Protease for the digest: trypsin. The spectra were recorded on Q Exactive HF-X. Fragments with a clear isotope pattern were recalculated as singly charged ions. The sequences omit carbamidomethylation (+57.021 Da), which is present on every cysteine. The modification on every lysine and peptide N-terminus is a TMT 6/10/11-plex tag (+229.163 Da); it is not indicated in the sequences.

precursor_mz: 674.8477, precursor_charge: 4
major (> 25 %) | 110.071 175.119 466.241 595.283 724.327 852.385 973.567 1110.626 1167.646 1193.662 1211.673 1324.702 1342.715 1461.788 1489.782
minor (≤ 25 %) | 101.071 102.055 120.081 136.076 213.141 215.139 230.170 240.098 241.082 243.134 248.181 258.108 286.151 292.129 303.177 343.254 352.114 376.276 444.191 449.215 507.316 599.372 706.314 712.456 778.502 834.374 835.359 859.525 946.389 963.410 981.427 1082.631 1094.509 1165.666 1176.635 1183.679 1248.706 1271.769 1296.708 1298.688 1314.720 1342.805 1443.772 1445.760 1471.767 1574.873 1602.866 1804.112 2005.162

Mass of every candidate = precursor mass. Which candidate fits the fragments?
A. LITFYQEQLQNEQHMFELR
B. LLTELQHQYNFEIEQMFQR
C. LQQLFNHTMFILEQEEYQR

Choice C (LQQLFNHTMFILEQEEYQR).

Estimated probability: 99%
Peaks accounted for:
1211.673: b8+
1193.662: b8-H2O+
1489.782: b10+
1324.702: b9-H2O+
1342.715: b9+
1110.626: b7+
1461.788: a10+
110.071: imm H
595.283: y4+
724.327: y5+
973.567: b6+
466.241: y3+
175.119: y1+
852.385: y6+
120.081: imm F
981.427: y7+
1082.631: a7+
230.170: tag ion
102.055: imm E
136.076: imm Y
1183.679: a8+
1471.767: b10-H2O+
835.359: y6-NH3+
286.151: y2-NH3+
712.456: b4+
1602.866: b11+
834.374: y6-H2O+
101.071: imm Q
303.177: y2+
859.525: b5+
963.410: y7-H2O+
240.098: EQ-H2O internal
599.372: b3+
1314.720: a9+
1574.873: a11+
243.134: LE internal
215.139: LE-CO internal
1094.509: y8+
706.314: y5-H2O+
258.108: EQ internal
449.215: y3-NH3+
292.129: YQ internal
343.254: b1+